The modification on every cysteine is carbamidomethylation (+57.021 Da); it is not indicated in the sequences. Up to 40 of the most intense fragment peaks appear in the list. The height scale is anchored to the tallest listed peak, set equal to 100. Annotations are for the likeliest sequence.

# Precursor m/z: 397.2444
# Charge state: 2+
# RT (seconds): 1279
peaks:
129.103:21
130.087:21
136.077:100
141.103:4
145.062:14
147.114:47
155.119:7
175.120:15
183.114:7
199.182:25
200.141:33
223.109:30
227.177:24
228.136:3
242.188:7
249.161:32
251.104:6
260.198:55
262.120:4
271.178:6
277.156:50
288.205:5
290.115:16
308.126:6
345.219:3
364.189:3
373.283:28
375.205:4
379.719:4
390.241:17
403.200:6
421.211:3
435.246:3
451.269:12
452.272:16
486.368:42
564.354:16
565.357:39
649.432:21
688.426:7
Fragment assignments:
y1 +K	147.114
y2 +I	260.198
y3 +I	373.283
y4 +L	486.368
y5 +Y	649.432
b2 +GS	145.062
b3 +Y	308.126
b4 +L	421.211
y1-H2O	129.103
y1-NH3	130.087
y2-H2O	242.188
b3-H2O	290.115
b4-H2O	403.200
LI-CO internal	199.182
SY-CO internal	223.109
LI internal	227.177
YL-CO internal	249.161
SY internal	251.104
YL internal	277.156
SYL internal	364.189
YLI internal	390.241
imm Y	136.077
Match: GSYLIIK, almost certain, 99%
Mods: none | Theoretical neutral mass: 792.4745 Da | Precursor error: -0.4 ppm | Explained intensity: 75% | Backbone bonds with an ion: 5 of 6 | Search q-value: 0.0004 | Protein match: Large ribosomal subunit protein uL3 (rplC, A0A2C9CKH7) | Residues: 198-204 | Protein's organism: Kuenenia stuttgartiensis | Measured neutral mass: 792.474 Da | Stretches of unproven order: G1-S2

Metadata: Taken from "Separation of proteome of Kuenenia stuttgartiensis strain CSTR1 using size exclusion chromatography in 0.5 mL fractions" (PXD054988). The sample was prepared from Candidatus Kuenenia stuttgartensis. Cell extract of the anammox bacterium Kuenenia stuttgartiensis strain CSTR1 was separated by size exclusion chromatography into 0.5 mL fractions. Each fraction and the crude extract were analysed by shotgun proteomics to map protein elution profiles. The sample: run type: fraction series; strain: CSTR1; material: cell extract; extract: size exclusion fraction F4 (0.5 mL); fraction: F4. The digestion used trypsin. Peptides were fragmented with HCD and the spectra were recorded on Orbitrap Fusion.